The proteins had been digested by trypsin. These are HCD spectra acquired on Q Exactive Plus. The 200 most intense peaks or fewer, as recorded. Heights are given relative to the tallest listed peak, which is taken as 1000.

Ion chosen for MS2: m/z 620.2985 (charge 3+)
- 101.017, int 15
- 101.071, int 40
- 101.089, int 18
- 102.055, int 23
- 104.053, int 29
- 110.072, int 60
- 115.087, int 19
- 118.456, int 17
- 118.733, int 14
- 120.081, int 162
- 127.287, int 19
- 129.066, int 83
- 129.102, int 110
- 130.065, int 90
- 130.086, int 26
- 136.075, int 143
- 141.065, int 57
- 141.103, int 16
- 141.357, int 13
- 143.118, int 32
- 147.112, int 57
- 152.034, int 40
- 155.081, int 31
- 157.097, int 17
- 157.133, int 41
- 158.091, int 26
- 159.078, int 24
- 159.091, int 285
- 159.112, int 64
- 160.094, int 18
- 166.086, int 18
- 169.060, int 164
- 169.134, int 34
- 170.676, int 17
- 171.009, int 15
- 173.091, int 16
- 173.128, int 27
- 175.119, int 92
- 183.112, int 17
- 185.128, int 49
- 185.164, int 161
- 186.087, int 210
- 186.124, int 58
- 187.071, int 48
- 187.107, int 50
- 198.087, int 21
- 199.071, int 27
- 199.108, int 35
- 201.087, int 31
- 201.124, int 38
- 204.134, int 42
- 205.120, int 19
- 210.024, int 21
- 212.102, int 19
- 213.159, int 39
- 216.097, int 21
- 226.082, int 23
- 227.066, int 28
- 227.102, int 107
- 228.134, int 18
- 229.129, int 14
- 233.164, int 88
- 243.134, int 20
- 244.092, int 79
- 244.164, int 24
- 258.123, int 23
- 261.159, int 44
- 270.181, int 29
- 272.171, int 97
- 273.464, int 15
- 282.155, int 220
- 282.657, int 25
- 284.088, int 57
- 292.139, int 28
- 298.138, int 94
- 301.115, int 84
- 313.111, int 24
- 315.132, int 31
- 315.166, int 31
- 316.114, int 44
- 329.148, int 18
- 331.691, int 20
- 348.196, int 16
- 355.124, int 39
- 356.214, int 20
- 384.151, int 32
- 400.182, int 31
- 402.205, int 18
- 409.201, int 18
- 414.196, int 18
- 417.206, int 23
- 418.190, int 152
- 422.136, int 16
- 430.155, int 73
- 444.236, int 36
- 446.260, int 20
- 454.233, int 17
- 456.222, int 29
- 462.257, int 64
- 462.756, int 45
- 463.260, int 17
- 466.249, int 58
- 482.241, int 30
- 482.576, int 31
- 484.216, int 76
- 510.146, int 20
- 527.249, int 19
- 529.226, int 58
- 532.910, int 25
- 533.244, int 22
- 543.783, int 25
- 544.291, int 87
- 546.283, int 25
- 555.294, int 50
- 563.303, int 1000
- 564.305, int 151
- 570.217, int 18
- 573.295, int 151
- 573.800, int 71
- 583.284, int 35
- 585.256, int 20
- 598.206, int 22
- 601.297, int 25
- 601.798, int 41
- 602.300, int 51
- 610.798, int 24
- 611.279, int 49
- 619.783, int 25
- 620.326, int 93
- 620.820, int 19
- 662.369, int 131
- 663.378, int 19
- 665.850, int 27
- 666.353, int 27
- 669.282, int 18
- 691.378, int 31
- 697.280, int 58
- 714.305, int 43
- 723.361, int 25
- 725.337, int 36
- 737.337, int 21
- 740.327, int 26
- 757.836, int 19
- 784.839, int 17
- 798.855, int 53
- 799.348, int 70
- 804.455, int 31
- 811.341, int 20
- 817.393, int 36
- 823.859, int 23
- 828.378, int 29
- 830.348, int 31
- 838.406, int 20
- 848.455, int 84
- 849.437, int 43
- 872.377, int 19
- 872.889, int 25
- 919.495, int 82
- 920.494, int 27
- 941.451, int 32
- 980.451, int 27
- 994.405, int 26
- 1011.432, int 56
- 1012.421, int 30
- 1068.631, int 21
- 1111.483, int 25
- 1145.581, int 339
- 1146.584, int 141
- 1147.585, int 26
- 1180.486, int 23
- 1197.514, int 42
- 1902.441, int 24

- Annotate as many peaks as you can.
  y1 +R	175.119
y2 +P	272.171
y3^2 +H	205.120
y4 +G	466.249
y5 +P	563.303
y5^2	282.155
y6 +V	662.369
y6^2	331.691
y7 +W	848.455
y8 +A	919.495
y10 +PE	1145.581
y10^2	573.295
b2 +GQ	186.087
b3 +D	301.115
b7	714.305
b10 +PEA	1011.432
b11 +W	1197.514
b2-NH3	169.060
b3-NH3	284.088
b4-NH3	355.124
b6-NH3	598.206
b7-NH3	697.280
b10-NH3	994.405
b11-NH3	1180.486
a2	158.091
internal PG	155.081
internal AE-CO	173.091
internal DA	187.071
internal PE-CO	199.108
internal AE	201.087
internal QD-CO	216.097
internal PE	227.102
internal QD	244.092
internal AW	258.123
internal PGH	292.139
internal PEA	298.138
internal DAE	316.114
internal AENV	414.196
internal DAEN	430.155
internal PEAW	484.216
internal PEAWV	583.284
imm. Q	101.071
imm. E	102.055
imm. H	110.072
imm. W	159.091
imm. W isotope	160.094
y5^2 isotope	282.657
y5 isotope	564.305
y10^2 isotope	573.800
y6 isotope	663.378
y8 isotope	920.494
y10 isotope	1146.584
y10 2nd isotope	1147.585

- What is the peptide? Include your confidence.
  GQDAENVPEAWVPGHPR
Estimated confidence: high